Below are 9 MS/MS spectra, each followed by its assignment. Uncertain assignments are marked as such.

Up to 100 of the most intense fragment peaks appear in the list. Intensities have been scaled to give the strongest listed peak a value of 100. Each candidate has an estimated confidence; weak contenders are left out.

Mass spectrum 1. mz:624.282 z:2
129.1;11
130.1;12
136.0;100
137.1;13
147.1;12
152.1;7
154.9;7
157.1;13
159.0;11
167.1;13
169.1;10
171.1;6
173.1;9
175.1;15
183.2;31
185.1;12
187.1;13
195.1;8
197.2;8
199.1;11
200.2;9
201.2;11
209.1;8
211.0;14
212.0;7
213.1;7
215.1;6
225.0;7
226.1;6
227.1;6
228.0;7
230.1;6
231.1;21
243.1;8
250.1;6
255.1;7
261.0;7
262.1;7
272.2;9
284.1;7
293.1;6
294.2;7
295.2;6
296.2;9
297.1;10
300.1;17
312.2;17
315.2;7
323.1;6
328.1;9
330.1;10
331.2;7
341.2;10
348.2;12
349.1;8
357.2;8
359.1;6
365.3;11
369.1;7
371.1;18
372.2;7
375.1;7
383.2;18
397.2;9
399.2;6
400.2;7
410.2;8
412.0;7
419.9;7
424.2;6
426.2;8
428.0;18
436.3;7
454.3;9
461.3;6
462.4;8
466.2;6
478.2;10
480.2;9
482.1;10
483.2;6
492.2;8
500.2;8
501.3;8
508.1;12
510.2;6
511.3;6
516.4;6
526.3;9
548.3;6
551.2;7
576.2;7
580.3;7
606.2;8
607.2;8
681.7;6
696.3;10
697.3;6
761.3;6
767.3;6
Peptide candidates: unidentified
Precursor neutral mass: 1246.549 Da

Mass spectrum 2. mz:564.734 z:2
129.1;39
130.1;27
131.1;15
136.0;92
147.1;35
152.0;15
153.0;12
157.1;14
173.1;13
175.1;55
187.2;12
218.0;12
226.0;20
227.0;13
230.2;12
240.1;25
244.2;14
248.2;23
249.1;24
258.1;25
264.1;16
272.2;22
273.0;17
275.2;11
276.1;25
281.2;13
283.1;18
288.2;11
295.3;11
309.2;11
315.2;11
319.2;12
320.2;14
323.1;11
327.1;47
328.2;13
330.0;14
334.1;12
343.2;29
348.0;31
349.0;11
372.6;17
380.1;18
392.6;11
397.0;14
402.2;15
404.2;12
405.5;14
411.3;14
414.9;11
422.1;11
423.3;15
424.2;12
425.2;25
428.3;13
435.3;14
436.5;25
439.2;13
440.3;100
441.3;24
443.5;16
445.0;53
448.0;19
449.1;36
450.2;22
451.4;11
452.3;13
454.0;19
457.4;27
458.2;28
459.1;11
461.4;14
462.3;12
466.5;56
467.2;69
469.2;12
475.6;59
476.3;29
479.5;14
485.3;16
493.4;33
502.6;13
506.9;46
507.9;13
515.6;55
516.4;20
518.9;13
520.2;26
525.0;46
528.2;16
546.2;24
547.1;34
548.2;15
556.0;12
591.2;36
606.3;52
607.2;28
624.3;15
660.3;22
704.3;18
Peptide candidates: {"RTS[Phospho]PS[Phospho]PPAR": "fairly confident, 95%"}
Theoretical neutral mass: 1127.4526 Da | Source protein: Coiled-coil domain-containing protein 177 (Ccdc177, Q3UHB8) | Taxon: Mus musculus | Precursor neutral mass: 1127.453 Da
Assignments: 129.1 = a1, 175.1 = y1, 230.2 = a2, 240.1 = b2-H2O, 258.1 = b2, 327.1 = b3-H3PO4, 343.2 = y3, 425.2 = b3, 440.3 = y4, 441.3 = y4 iso1, 515.6 = prec-H3PO4²⁺, 556.0 = prec-H2O²⁺, 591.2 = b5-H3PO4, 606.3 = y6-H3PO4, 704.3 = y6

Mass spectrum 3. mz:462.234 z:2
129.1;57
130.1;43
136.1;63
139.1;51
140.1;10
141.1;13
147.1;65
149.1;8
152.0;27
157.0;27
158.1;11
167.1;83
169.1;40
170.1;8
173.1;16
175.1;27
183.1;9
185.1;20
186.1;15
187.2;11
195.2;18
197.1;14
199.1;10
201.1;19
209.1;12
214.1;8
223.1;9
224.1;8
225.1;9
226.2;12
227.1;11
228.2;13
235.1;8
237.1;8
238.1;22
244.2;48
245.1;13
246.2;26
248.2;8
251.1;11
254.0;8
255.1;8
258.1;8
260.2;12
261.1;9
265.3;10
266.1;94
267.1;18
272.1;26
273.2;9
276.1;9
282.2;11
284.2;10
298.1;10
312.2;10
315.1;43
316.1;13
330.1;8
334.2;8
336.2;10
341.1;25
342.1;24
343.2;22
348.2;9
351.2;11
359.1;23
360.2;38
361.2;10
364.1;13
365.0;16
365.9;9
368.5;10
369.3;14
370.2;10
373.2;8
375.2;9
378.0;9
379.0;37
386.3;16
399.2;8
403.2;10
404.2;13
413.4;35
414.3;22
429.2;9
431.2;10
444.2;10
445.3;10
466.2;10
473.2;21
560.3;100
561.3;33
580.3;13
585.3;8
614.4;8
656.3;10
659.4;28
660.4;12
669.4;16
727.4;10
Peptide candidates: {"S[Phospho]PVSINVK": "confident, 99%"}
Theoretical neutral mass: 922.4525 Da | Source protein: Cyclin-L1 (Ccnl1, Q52KE7) | Taxon: Mus musculus | Precursor neutral mass: 922.453 Da
Assignments: 129.1 = y1-H2O, 147.1 = y1, 167.1 = b2-H3PO4, 228.2 = y2-H2O, 246.2 = y2, 266.1 = b3-H3PO4, 330.1 = y6²⁺, 336.2 = a3, 360.2 = y3, 361.2 = y3 iso1, 364.1 = b3, 379.0 = y7²⁺, 413.4 = prec-H3PO4²⁺, 466.2 = b5-H3PO4, 473.2 = y4, 560.3 = y5, 561.3 = y5 iso1, 580.3 = b6-H3PO4, 659.4 = y6, 660.4 = y6 iso1

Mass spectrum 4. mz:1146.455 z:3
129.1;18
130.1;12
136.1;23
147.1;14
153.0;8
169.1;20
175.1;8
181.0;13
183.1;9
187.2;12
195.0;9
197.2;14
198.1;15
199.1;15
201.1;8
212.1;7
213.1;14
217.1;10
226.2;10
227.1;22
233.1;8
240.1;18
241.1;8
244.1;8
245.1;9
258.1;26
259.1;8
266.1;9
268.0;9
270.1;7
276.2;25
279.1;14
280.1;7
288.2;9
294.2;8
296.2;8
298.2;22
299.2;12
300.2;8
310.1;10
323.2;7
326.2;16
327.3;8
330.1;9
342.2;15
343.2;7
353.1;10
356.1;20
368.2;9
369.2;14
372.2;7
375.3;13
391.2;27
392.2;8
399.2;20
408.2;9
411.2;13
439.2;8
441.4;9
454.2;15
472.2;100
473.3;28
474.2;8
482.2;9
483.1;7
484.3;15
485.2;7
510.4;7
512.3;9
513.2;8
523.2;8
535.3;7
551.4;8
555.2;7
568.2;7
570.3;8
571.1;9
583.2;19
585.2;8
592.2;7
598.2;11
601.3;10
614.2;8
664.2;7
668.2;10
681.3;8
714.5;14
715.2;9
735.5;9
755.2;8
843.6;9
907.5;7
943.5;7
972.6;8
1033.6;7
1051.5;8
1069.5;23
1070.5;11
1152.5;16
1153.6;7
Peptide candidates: not identified
Precursor neutral mass: 3436.343 Da

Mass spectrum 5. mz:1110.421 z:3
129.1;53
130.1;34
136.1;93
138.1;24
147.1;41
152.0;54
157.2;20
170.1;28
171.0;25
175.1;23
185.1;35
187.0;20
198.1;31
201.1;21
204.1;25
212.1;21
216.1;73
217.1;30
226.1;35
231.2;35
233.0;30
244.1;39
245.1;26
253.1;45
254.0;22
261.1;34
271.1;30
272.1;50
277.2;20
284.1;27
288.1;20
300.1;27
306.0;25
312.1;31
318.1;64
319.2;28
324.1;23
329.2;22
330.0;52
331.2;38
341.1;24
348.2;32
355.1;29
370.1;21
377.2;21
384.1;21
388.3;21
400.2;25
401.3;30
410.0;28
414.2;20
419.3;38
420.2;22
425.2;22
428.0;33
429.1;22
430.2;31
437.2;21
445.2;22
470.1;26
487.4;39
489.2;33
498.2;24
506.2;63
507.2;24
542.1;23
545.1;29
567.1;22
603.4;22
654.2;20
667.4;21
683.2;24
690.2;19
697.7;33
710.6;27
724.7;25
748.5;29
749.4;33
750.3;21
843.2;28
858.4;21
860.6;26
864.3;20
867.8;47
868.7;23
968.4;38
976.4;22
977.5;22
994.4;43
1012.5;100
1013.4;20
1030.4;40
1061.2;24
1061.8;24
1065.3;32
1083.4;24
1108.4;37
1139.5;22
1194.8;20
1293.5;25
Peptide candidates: {"GGTMTDLDEQDDES[Phospho]METTGKDEDENSTGNK": "tentative, 60%", "GGTMTDLDEQDDESMET[Phospho]TGKDEDENSTGNK": "doubtful, 20%", "GGTMTDLDEQDDESMETT[Phospho]GKDEDENSTGNK": "doubtful, 5%"}
Source protein: SWI/SNF complex subunit SMARCC2 (Smarcc2, Q6PDG5) | Taxon: Mus musculus | Precursor neutral mass: 3328.241 Da
Assignments under the best match: 129.1 = y1-H2O, 147.1 = y1, 216.1 = b3, 261.1 = y2, 300.1 = y3-H2O, 318.1 = y3, 419.3 = y4, 430.2 = b5-H2O, 506.2 = y5, 507.2 = y5 iso1, 545.1 = b6-H2O, 697.7 = y13²⁺, 748.5 = y14²⁺, 749.4 = y7, 750.3 = y7 iso1, 864.3 = y8, 968.4 = b17²⁺, 976.4 = y9-NH3, 1030.4 = b10-H2O, 1108.4 = y10, 1293.5 = y12

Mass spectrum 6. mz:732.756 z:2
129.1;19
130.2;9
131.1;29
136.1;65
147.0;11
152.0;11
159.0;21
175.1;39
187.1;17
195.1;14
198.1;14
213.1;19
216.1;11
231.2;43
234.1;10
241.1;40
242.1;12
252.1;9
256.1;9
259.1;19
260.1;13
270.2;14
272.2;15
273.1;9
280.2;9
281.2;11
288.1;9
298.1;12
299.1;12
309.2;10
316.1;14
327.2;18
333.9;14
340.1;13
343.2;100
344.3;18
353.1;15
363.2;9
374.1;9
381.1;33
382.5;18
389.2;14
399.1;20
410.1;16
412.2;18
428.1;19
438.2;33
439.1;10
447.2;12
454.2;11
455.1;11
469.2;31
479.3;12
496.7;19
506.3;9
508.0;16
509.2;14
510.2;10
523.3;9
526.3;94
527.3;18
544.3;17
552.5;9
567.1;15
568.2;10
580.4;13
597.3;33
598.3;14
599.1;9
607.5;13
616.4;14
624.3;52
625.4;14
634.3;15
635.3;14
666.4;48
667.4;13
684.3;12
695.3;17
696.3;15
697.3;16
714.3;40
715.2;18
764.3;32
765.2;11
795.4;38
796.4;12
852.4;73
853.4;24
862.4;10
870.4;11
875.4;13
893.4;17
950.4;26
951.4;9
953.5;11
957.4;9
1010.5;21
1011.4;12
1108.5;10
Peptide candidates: {"EEGTGES[Phospho]AGGS[Phospho]PAR": "fairly confident, 90%", "EEGT[Phospho]GESAGGS[Phospho]PAR": "doubtful, 10%"}
Theoretical neutral mass: 1463.4967 Da | Source protein: Syntaphilin (Snph, Q80U23) | Taxon: Mus musculus | Precursor neutral mass: 1463.497 Da
Assignments under the best match: 175.1 = y1, 231.2 = a2, 241.1 = b2-H2O, 259.1 = b2, 288.1 = a3, 298.1 = b3-H2O, 316.1 = b3, 343.2 = y3, 389.2 = a4, 399.1 = b4-H2O, 412.2 = y4-H3PO4, 469.2 = y5-H3PO4, 526.3 = y6-H3PO4 or y11-H3PO4²⁺, 567.1 = y5, 597.3 = y7-H3PO4, 598.3 = y7-H3PO4 iso1, 624.3 = y6, 625.4 = y6 iso1, 695.3 = y7, 764.3 = y8-H3PO4, 765.2 = y8-H3PO4 iso1, 862.4 = y8, 893.4 = y9-H3PO4, 950.4 = y10-H3PO4, 951.4 = y10-H3PO4 iso1, 1108.5 = y12-H3PO4

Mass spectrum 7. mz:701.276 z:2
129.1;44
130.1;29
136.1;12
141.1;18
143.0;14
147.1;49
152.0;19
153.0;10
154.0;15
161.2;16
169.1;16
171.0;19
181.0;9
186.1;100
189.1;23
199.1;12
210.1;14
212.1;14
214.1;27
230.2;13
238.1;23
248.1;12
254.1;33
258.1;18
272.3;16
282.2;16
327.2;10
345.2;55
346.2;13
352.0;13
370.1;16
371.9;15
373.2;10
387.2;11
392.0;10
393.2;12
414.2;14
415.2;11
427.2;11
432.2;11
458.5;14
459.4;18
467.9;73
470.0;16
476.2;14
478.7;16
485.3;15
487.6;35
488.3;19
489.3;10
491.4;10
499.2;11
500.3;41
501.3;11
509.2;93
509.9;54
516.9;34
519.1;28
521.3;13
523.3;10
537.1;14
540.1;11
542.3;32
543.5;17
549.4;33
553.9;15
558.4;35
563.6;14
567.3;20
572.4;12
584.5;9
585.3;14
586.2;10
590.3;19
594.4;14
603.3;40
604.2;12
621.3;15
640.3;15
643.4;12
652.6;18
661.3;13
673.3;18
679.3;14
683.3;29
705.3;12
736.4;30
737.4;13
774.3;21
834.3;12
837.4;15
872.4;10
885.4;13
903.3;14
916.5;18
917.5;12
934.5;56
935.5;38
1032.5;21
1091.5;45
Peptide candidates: {"TST[Phospho]PTGHGAS[Phospho]PTK": "leaning, 70%", "TS[Phospho]TPTGHGAS[Phospho]PTK": "doubtful, 15%", "T[Phospho]STPTGHGAS[Phospho]PTK": "doubtful, 10%"}
Source protein: Diacylglycerol lipase-alpha (Dagla, Q6WQJ1) | Taxon: Mus musculus | Precursor neutral mass: 1400.537 Da
Assignments under the best match: 129.1 = y1-H2O, 147.1 = y1, 161.2 = a2, 171.0 = b2-H2O, 189.1 = b2, 230.2 = y2-H2O, 248.1 = y2, 327.2 = y3-H2O, 345.2 = y3, 352.0 = b3-H2O, 370.1 = b3, 414.2 = y4-H3PO4, 485.3 = y5-H3PO4, 516.9 = y10²⁺, 542.3 = y6-H3PO4, 558.4 = y11-H3PO4²⁺, 640.3 = y6, 679.3 = y7-H3PO4, 736.4 = y8-H3PO4, 737.4 = y8-H3PO4 iso1, 834.3 = y8, 837.4 = y9-H3PO4, 872.4 = b9-H2O, 934.5 = y10-H3PO4, 1032.5 = y10

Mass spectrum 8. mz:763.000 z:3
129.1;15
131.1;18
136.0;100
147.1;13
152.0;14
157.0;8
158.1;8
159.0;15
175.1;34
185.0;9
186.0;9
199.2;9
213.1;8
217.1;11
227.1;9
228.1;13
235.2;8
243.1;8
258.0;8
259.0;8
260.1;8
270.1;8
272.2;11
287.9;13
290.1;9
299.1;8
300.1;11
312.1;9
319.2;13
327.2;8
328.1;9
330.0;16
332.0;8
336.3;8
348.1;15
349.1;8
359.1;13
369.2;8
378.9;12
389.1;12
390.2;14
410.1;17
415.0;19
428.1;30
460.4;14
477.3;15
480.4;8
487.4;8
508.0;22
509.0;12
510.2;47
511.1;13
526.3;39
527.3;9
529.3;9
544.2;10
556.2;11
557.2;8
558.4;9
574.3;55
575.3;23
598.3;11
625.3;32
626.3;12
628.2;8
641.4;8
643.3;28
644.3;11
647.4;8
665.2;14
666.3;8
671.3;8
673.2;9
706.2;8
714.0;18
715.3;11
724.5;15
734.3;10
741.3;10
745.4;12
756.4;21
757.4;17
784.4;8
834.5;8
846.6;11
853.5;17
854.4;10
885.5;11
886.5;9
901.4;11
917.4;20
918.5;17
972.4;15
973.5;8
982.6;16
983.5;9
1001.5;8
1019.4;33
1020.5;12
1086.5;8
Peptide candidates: {"SAGTETGSNINANSELS[Phospho]PSAGSR": "confident, 99%"}
Theoretical neutral mass: 2285.9761 Da | Source protein: Sister chromatid cohesion protein PDS5 homolog A (Pds5a, Q6A026) | Taxon: Mus musculus | Precursor neutral mass: 2285.978 Da
Assignments: 131.1 = a2, 157.0 = y1-H2O, 159.0 = b2, 175.1 = y1, 319.2 = y3, 390.2 = y4, 428.1 = y8²⁺ or b5-H2O, 477.3 = y5, 529.3 = b6-H2O, 574.3 = y6, 575.3 = y6 iso1, 643.3 = y7-H3PO4, 644.3 = y7-H3PO4 iso1, 741.3 = y7, 756.4 = y8-H3PO4, 885.5 = y9-H3PO4, 901.4 = b10-NH3, 972.4 = y10-H3PO4, 973.5 = y10-H3PO4 iso1

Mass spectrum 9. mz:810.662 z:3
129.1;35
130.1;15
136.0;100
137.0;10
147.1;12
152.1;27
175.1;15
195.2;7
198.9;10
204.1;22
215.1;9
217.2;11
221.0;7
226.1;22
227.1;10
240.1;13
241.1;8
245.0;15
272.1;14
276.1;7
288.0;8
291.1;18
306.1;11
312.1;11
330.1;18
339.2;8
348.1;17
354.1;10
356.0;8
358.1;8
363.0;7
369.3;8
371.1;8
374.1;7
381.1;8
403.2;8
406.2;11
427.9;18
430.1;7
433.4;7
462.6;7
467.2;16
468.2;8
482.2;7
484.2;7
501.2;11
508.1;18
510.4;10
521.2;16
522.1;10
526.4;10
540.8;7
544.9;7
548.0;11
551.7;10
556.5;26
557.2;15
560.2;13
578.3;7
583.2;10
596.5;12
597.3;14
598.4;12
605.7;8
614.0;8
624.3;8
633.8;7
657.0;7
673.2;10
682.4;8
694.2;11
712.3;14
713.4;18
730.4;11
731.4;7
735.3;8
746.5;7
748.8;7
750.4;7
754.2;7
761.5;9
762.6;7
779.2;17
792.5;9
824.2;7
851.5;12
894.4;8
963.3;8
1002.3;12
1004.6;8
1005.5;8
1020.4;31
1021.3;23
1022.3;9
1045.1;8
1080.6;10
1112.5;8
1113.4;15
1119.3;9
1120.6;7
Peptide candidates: {"EDEEKPKIEDVGS[Phospho]DEEDDSGK": "fairly confident, 95%"}
Theoretical neutral mass: 2428.9643 Da | Source protein: Heat shock protein HSP 90-beta (Hsp90ab1, P11499) | Taxon: Mus musculus | Precursor neutral mass: 2428.964 Da
Assignments: 129.1 = y1-H2O, 147.1 = y1, 204.1 = y2, 245.0 = b2, 291.1 = y3, 374.1 = b3, 406.2 = y4, 482.2 = y9-H3PO4²⁺, 521.2 = y5, 657.0 = b11²⁺, 682.4 = y13-H3PO4²⁺, 779.2 = y7, 894.4 = y8, 963.3 = y9-H3PO4

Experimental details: Sample source (organism): Mus musculus. Instrument for these spectra: Orbitrap Fusion Lumos. Low-resolution MS/MS; allow 0.5 m/z on fragment masses.